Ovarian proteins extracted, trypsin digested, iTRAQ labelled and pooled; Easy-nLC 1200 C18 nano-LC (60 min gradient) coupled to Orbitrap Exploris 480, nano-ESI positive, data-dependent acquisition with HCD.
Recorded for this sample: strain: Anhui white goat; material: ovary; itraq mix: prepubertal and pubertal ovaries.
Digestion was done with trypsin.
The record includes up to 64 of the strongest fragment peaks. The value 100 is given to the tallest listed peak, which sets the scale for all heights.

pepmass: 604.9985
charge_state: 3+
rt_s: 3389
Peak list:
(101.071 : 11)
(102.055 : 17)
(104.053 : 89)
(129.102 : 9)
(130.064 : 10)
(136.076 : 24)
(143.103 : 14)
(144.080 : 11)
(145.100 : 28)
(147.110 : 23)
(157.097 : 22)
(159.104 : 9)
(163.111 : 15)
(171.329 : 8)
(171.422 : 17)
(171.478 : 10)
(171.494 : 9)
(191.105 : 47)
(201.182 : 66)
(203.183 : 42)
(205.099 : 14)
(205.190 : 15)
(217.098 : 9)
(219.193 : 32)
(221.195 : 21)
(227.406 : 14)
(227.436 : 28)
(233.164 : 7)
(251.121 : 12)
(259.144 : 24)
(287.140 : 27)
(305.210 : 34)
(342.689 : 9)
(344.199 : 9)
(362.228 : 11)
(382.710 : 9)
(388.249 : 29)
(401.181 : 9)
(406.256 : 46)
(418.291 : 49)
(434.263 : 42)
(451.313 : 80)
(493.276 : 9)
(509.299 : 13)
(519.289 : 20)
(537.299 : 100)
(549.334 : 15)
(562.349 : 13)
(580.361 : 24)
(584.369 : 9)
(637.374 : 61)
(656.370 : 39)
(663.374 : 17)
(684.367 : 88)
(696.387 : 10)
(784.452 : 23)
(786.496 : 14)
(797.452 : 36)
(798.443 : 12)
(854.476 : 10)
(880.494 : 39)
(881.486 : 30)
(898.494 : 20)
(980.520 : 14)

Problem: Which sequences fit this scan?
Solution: (itraq8)-TMFLTMFGEK(itraq8) (99%)

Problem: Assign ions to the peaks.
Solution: y1 at 451.313; y2 at 580.361; y3 at 637.374; y4 at 784.452; b1 at 406.256; b2 at 537.299; b3 at 684.367; b4 at 797.452; b5 at 898.494; y2-H2O at 562.349; b2-H2O at 519.289; b5-H2O at 880.494; a2 at 509.299; a3 at 656.370; E immonium at 102.055; M immonium at 104.053; intact tag at 305.210

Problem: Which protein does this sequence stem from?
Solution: EF-hand domain-containing protein (A0A8C2SE22), residues 224 to 233; it is shared, with other genes numbering 9.

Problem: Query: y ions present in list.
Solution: y1, y2, y3 and y4.

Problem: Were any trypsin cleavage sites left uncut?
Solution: None.

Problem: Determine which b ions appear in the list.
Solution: b1, b2, b3, b4 and b5.